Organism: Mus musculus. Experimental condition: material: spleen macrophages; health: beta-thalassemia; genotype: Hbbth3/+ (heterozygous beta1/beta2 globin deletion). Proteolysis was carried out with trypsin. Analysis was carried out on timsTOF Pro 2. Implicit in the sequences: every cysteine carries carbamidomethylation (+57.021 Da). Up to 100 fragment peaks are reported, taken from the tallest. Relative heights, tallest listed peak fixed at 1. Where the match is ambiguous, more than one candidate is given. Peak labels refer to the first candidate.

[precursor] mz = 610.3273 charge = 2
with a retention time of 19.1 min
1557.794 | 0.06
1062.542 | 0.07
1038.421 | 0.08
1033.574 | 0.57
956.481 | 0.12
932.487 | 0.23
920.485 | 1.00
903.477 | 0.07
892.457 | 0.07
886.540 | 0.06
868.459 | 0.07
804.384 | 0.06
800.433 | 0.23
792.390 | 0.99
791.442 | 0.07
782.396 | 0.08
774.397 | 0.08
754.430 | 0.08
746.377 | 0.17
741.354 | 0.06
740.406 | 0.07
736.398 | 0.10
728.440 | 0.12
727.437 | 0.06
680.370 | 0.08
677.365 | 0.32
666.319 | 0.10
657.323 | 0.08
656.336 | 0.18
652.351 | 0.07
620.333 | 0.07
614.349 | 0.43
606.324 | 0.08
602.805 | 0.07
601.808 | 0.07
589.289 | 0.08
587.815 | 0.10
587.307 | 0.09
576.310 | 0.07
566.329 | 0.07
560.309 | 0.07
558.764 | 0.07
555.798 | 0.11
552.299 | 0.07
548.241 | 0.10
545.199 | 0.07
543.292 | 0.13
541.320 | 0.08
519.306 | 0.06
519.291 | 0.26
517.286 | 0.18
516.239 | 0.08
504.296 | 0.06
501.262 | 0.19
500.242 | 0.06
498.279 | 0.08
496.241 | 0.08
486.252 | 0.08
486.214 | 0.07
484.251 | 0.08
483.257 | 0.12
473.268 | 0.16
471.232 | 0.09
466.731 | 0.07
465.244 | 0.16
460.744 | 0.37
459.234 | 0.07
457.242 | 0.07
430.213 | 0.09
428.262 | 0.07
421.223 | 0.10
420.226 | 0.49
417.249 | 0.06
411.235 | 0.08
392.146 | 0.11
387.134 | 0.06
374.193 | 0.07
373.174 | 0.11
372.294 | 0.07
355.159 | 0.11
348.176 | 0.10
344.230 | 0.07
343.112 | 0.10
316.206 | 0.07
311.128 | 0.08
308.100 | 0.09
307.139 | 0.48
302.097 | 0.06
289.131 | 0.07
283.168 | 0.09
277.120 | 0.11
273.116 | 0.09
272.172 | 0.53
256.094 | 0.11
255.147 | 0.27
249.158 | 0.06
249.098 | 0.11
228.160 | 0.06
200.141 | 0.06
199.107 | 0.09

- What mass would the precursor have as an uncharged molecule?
  It comes to 1218.640 Da, via (m/z − 1.00728) × 2.

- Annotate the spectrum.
  a(2) = 272.172; y(2)-H2O = 289.131; y(2) = 307.139; b(3)-NH3 = 411.235; y(3) = 420.226; b(3) = 428.262; y(8)++ = 460.744; y(9)++ = 517.286; y(4) = 519.291; b(4) = 543.292; precursor-NH3++ = 601.808; y(5) = 620.333; y(6) = 677.365; y(7) = 792.390; b(7) = 800.433; y(8)-NH3 = 903.477; y(8) = 920.485; y(9) = 1033.574

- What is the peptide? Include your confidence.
  WLKDGTVLCK - 99%

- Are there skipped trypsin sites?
  1 in total, after K3.

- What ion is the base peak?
  m/z 920.485 corresponds to y(8), i.e. the last 8 residues (KDGTVLCK), charge 1+.

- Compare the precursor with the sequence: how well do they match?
  The error is -2.5 ppm, given a calculated m/z of 610.3288.

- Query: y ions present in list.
  y2, y3, y4, y5, y6, y7, y8 and y9.